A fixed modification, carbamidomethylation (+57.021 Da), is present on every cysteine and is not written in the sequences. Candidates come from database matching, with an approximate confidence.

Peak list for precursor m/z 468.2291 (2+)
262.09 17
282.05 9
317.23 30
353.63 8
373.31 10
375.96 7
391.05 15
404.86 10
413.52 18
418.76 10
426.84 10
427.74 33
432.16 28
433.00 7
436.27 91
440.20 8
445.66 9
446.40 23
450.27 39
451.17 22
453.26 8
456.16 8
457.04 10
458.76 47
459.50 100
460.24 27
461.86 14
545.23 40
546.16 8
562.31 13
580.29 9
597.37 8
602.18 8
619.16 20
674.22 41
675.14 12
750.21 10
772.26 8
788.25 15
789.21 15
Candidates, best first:
1. M[Oxidation]NELDGIK (prob. 99%)
PTMs: oxidation on M1 | Elemental formula: C38H66N10O15S | Calculated monoisotopic mass: 934.4430 Da | Explained intensity: 42% | Protein match: Transaldolase A (talA, P0A869) | Position in protein: 1-8
Ion assignments: 459.50: precursor-18^2+, 674.22: y6, 545.23: y5, 317.23: y3, 432.16: y4, 619.16: b5, 262.09: b2, 391.05: b3, 788.25: y7, 675.14: y6 13C, 772.26: b7-17, 546.16: y5 13C, 602.18: b5-17, 433.00: y4 13C

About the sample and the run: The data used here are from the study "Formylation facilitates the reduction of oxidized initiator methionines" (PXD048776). The origin of the sample is Escherichia coli. Sample conditions: method: C18 nanoLC, Orbitrap Fusion Lumos, positive mode, DDA CID. The proteins were cleaved with trypsin. The experiment used CID for fragmentation. Fragment tolerance: 0.5 m/z.